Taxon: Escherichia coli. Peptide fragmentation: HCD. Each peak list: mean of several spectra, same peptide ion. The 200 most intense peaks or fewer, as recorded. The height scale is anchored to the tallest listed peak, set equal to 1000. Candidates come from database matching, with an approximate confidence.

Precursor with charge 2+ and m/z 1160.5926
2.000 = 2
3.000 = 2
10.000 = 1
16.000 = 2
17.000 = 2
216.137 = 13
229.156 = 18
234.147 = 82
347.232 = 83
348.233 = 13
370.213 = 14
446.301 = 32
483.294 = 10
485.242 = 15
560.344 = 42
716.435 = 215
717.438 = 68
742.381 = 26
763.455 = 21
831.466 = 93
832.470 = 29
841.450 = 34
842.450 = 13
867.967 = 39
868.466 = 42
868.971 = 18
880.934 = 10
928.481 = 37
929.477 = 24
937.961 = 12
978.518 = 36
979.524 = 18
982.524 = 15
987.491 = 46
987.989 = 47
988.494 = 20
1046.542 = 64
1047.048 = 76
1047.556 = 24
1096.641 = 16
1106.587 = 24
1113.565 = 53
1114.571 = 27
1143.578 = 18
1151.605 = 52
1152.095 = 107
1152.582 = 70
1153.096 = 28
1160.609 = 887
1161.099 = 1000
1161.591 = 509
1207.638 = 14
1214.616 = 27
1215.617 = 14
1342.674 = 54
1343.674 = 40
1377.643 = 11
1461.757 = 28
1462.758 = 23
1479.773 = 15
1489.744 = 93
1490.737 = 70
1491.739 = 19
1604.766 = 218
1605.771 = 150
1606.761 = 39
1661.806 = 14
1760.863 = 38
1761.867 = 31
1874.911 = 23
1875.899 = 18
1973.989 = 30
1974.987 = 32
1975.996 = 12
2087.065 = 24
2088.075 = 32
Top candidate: LDEIDRVSGQTQFN(deam)GVNVLSK
Match probability: 0.99
Mods: deamidation on N14; Formula: C99H162N28O36; Calculated monoisotopic mass: 2319.1707 Da; Matched intensity: 96%
Explained peaks:
- 216.137: y2-H2O
- 234.147: y2
- 347.232: y3
- 348.233: y3 M+1
- 370.213: GVNV internal
- 446.301: y4
- 560.344: y5
- 716.435: y7
- 717.438: y7 M+1
- 742.381: b6
- 831.466: y8
- 832.470: y8 M+1
- 841.450: b7
- 842.450: b7 M+1
- 867.967: y16++
- 868.466: y16++ M+1
- 868.971: y16++ M+2
- 880.934: b16++
- 928.481: b8
- 929.477: b8 M+1
- 937.961: b17++
- 987.491: b18++
- 987.989: b18++ M+1
- 988.494: b18++ M+2
- 1046.542: y19++
- 1047.048: y19++ M+1
- 1047.556: y19++ M+2
- 1106.587: y10
- 1113.565: b10
- 1114.571: b10 M+1
- 1151.605: parent-H2O++
- 1152.095: parent-NH3++
- 1152.582: parent-NH3++ M+1
- 1153.096: parent-NH3++ M+2
- 1160.609: parent++
- 1161.099: parent++ M+1
- 1161.591: parent++ M+2
- 1207.638: y11
- 1214.616: b11
- 1215.617: b11 M+1
- 1342.674: b12
- 1343.674: b12 M+1
- 1461.757: y14-H2O
- 1462.758: y14-H2O M+1
- 1479.773: y14
- 1489.744: b13
- 1490.737: b13 M+1
- 1491.739: b13 M+2
- 1604.766: b14
- 1605.771: b14 M+1
- 1606.761: b14 M+2
- 1661.806: b15
- 1760.863: b16
- 1761.867: b16 M+1
- 1874.911: b17
- 1875.899: b17 M+1
- 1973.989: b18
- 1974.987: b18 M+1
- 1975.996: b18 M+2
- 2087.065: b19
- 2088.075: b19 M+1